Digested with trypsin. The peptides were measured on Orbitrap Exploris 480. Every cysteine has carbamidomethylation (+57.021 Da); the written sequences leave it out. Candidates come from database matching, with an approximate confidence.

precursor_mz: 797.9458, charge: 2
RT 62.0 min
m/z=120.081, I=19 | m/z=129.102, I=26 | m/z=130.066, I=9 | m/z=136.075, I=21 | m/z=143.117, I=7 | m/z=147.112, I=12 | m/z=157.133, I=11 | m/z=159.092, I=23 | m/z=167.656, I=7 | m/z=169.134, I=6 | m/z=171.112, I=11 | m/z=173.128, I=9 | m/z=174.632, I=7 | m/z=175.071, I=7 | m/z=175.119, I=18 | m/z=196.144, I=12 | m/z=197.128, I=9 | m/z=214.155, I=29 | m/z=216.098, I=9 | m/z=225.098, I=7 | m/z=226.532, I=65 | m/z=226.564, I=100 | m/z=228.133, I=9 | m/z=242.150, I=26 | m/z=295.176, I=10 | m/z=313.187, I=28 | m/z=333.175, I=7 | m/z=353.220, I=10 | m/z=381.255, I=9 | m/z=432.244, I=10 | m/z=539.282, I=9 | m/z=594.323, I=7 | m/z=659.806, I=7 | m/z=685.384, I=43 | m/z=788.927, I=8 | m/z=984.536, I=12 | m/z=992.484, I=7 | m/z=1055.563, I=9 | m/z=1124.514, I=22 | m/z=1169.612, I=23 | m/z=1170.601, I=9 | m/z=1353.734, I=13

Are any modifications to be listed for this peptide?
No, there is none to report.

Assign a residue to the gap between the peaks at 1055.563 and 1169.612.
The gap amounts to 114.049; the matching residue is asparagine (N) at residue mass 114.043.

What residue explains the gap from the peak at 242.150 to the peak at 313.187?
Difference 71.037, in line with alanine (A) (residue mass 71.037).

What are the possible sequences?
QIALNAGLEPGVVADK
Match confidence: 99%
Other possibilities: -

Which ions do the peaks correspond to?
y1: 147.112
y3: 333.175
y4: 432.244
y7: 685.384
y10: 984.536
y11: 1055.563
y12: 1169.612
y14: 1353.734
b2: 242.150
b3: 313.187
y1-H2O: 129.102
b3-H2O: 295.176
b6-NH3: 594.323
a2: 214.155
p-H2O(2+): 788.927
int. PGVV: 353.220
int. PGVVAD: 539.282